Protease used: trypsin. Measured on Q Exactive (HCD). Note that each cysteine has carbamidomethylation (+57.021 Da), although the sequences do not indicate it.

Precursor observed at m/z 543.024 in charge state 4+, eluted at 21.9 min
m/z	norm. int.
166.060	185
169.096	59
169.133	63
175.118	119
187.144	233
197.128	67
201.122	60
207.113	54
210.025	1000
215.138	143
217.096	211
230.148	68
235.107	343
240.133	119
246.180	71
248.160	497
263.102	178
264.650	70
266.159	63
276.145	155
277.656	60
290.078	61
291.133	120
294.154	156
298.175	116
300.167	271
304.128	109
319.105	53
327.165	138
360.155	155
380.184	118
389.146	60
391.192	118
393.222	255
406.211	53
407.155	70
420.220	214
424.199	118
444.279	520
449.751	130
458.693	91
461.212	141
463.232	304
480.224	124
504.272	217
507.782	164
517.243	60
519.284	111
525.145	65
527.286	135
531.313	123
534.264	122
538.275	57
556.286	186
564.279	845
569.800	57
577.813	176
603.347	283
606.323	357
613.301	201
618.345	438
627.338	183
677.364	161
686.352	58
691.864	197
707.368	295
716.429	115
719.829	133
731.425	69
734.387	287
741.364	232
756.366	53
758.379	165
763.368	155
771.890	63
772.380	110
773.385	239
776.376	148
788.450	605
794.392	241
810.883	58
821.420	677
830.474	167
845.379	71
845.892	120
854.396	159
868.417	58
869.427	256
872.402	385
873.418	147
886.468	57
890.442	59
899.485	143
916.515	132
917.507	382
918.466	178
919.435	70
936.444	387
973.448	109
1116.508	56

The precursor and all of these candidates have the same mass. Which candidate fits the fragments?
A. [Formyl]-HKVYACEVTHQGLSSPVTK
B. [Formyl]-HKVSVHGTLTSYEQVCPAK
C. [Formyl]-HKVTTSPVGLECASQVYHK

A, sequence [Formyl]-HKVYACEVTHQGLSSPVTK. A count of matched b and y ions gives 22 for A, 3 for B and 3 for C.

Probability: 0.85
Peak annotations: 788.45 = y8, 444.28 = y4, 248.16 = y2, 618.35 = y6, 393.22 = b3, 691.86 = y13++, 556.29 = b4, 166.06 = b1, 627.34 = y12++, 577.81 = y11++, 854.40 = b15-H2O++, 294.15 = b2, 763.37 = y14-NH3++, 276.15 = b2-H2O, 776.38 = b13++, 899.49 = y9-NH3, 461.21 = b11+++, 527.29 = y10++, 719.83 = b12++, 916.52 = y9, 449.75 = y9-H2O++, 480.22 = b12+++, 531.31 = y5, 298.18 = internal PVT, 731.43 = y7, 230.15 = y2-H2O, 266.16 = y5++, 771.89 = y14++, 389.15 = internal CEV, 810.88 = b14-H2O++, 538.28 = b4-H2O, 1116.51 = b9